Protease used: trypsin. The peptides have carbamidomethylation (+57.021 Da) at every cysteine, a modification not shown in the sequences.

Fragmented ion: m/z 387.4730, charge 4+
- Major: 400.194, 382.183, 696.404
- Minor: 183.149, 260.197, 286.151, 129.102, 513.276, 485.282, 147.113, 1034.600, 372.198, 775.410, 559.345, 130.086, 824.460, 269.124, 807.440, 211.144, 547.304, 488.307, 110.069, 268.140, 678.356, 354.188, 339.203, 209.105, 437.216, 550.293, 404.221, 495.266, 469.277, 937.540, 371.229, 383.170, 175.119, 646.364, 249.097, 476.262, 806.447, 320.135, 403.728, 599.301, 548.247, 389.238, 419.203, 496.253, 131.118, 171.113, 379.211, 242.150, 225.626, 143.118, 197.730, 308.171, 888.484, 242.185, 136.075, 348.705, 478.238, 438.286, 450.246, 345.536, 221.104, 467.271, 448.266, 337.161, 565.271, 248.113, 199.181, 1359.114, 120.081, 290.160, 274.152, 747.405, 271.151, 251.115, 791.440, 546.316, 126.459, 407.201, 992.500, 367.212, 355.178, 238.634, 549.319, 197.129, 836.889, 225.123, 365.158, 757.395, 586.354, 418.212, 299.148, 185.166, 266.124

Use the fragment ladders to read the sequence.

Precursor (4+) at m/z 387.4730: neutral mass 1545.863 Da.

The y ions, taken from the C-terminus, build up from water plus a proton (19.018):
y1 147.113: +128.095 = K
y2 260.197: +113.084 = L/I
y3 389.238: +129.041 = E
y4 488.307: +99.069 = V
y5 559.345: +71.038 = A
y6 696.404: +137.059 = H
y7 824.460: +128.056 = Q
y8 937.540: +113.080 = L/I
y9 1034.600: +97.060 = P
From the last y ion to the intact peptide (MH+): 512.27 = a gap (residues unknown)

For the b series, read from the N-terminus and start from a proton (1.007):
b2 286.151: +285.144 = perhaps E + R, or V + W (order unknown)
b3 400.194: +114.043 = N
b4 513.276: +113.082 = L/I

These steps get as far as <285.144>NLPLQHAVELK, leaving the gaps open. L stands for leucine or isoleucine, which have the same mass.

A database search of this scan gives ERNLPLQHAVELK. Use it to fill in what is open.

285.144 Da is ER, whose residues add up to 285.144.
Whole peptide: calculated 1545.863 Da, measured 1545.863.

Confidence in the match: very strong
Peak assignments: 400.194 is b3 | 382.183 is b3-H2O | 696.404 is y6 | 183.149 is int. LP-CO | 260.197 is y2 | 286.151 is b2 | 129.102 is y1-H2O | 513.276 is b4 | 485.282 is a4 | 147.113 is y1 | 1034.600 is y9 | 372.198 is a3 | 559.345 is y5 | 130.086 is y1-NH3 | 824.460 is y7 | 269.124 is b2-NH3 | 807.440 is y7-NH3 | 211.144 is int. LP | 488.307 is y4 | 110.069 is imm H | 268.140 is b2-H2O | 339.203 is int. PLQ | 209.105 is int. HA | 437.216 is int. HAVE | 404.221 is y7-NH3 2+ | 495.266 is b4-H2O | 469.277 is y8 2+ | 937.540 is y8 | 371.229 is y3-H2O | 383.170 is b3-NH3 | 646.364 is int. PLQHAV | 476.262 is int. PLQH | 806.447 is y7-H2O | 403.728 is y7-H2O 2+ | 389.238 is y3 | 496.253 is b4-NH3 | 171.113 is int. AV | 379.211 is int. LQH | 242.150 is int. LQ | 143.118 is int. AV-CO | 308.171 is int. HAV | 242.185 is y2-H2O | 348.705 is y6 2+ | 450.246 is int. LQHA | 345.536 is y9 3+ | 337.161 is int. QHA | 271.151 is int. RN | 266.124 is int. QH